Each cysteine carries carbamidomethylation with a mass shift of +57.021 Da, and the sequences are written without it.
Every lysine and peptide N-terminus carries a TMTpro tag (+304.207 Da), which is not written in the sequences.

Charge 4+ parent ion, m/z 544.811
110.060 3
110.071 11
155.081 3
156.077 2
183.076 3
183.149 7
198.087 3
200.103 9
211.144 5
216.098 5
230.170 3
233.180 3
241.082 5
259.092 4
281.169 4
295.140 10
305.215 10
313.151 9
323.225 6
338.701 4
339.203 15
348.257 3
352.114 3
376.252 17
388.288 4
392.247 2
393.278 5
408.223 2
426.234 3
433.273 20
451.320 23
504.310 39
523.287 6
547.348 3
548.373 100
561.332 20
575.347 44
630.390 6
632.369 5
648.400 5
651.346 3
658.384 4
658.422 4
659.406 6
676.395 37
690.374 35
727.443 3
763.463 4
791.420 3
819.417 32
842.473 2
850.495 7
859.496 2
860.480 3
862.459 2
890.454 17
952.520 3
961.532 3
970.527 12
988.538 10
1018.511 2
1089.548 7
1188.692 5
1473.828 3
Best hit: AQATPSQPLQSSQPK
Estimated confidence: 0.99
Mods: only the fixed ones; Monoisotopic mass: 2175.2145 Da; Bonds covered: 10 of 14; Observed mass: 2175.215 Da
Matched peaks: 548.37: y(2); 575.35: b(3); 504.31: b(2); 676.40: b(4); 451.32: y(1); 376.25: b(1); 339.20: QPL internal; 970.53: b(7)-18; 295.14: PSQ-18 internal; 988.54: b(7); 305.22: cleaved tag; 313.15: PSQ internal; 200.10: QA internal; 183.15: PL-28 internal; 850.50: y(5); 659.41: y(3)-17; 523.29: PSQPL internal; 216.10: SQ internal; 1188.69: y(8); 211.14: PL internal; 648.40: a(4); 763.46: y(4); 658.38: b(4)-18; 658.42: y(3)-18; 426.23: SQPL internal; 651.35: PSQPLQ internal; 198.09: SQ-18 internal; 547.35: a(3); 348.26: a(1); 860.48: b(6); 961.53: y(6)-17; 842.47: b(6)-18

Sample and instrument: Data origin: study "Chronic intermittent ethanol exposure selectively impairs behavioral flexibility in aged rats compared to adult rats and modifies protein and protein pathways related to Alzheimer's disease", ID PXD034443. The analysed material came from Rattus norvegicus. The sample: material: hippocampus; time: aged (70 weeks old at start); tmt mix: ethanol gavage and water gavage rats; fraction: 3. Protein digestion was performed with trypsin. The instrument in this experiment was Q Exactive HF.